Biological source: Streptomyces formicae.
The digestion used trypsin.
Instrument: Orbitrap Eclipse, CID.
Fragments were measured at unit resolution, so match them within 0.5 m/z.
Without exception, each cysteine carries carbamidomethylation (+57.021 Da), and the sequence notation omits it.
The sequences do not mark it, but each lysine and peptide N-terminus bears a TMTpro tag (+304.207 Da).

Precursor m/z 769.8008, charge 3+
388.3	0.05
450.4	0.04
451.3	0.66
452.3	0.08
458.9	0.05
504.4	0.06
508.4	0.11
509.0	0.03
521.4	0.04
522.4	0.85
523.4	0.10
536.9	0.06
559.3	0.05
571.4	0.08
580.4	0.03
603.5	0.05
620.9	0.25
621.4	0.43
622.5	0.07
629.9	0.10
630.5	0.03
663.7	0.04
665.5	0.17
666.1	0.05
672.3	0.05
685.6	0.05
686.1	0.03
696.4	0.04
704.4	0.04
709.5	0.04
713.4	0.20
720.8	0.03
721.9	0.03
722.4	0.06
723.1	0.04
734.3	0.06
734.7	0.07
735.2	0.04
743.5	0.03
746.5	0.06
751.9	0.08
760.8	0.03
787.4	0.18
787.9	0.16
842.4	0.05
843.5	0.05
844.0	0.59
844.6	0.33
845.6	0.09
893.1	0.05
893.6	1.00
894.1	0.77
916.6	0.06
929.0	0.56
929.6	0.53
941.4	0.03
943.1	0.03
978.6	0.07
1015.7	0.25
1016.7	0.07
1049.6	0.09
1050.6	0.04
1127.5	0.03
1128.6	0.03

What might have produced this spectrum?
  AISAVVAVGSVADELVAK	secure

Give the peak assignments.
y1+ = 451.3, y2+ = 522.4, y3+ = 621.4, y6+ = 978.6, y7+ = 1049.6, y11++ = 696.4, b5+ = 746.5, b7+ = 916.6, b8+ = 1015.7, b8++ = 508.4, b9++ = 536.9, b10++ = 580.4, b11++ = 629.9, b12++ = 665.5, b14++ = 787.4, b15++ = 844.0, b16++ = 893.6, b17++ = 929.0, y2-H2O+ = 504.4, b11-H2O++ = 620.9, y1+ 13C = 452.3, y2+ 13C = 523.4, y3+ 13C = 622.5, b8+ 13C = 1016.7, y7+ 13C = 1050.6

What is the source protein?
methylmalonate-semialdehyde dehydrogenase (CoA acylating) (KY5_2882c, A0A291Q7Y1), residues 284 to 301.

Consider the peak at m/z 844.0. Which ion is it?
What appears at m/z 844.0 is b15++, namely the first 15 residues (AISAVVAVGSVADEL), charge 2+.

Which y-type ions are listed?
y1, y2, y3, y6, y7 and y11.